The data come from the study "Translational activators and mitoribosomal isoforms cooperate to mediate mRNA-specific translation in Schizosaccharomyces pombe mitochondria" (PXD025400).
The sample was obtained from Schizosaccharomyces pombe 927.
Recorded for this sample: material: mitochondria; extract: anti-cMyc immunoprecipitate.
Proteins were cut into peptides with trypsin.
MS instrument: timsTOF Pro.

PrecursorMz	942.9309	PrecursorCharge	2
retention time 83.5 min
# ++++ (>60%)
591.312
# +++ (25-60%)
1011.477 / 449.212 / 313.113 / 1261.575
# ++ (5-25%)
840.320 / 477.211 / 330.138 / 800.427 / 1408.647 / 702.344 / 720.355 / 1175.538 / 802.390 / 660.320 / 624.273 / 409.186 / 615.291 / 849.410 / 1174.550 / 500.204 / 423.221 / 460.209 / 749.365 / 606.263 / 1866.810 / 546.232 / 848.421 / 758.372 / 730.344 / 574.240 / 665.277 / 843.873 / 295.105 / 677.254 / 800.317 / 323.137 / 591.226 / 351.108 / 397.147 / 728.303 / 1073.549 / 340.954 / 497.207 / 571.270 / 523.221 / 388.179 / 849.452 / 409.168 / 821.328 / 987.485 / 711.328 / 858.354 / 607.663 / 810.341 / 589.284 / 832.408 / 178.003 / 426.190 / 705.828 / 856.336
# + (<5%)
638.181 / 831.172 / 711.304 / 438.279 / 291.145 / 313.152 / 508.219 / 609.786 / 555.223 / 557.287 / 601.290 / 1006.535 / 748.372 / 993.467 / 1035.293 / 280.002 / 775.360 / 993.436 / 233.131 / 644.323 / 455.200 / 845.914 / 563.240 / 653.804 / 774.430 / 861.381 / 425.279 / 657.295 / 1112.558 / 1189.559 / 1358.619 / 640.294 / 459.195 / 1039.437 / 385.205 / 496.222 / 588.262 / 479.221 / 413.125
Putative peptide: TNNFFSYYQEPAFEK - 99%
Chemical formula: C89H117N19O27; Calculated monoisotopic mass: 1883.8366 Da; Mass error: +5.6 ppm; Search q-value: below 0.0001; Taxon: Schizosaccharomyces pombe; Neutral mass: 1883.847 Da
Ions assigned: [(313.113, "b3-NH3"), (330.138, "b3"), (409.186, "int(NFF)"), (423.221, "y3"), (449.212, "a4"), (459.195, "b4-H2O"), (477.211, "b4"), (591.312, "y5"), (606.263, "b5-H2O"), (624.273, "b5"), (702.344, "y6-H2O"), (711.304, "b6"), (720.355, "y6"), (848.421, "y7"), (993.467, "y8-H2O"), (1011.477, "y8"), (1174.550, "y9"), (1261.575, "y10"), (1408.647, "y11")]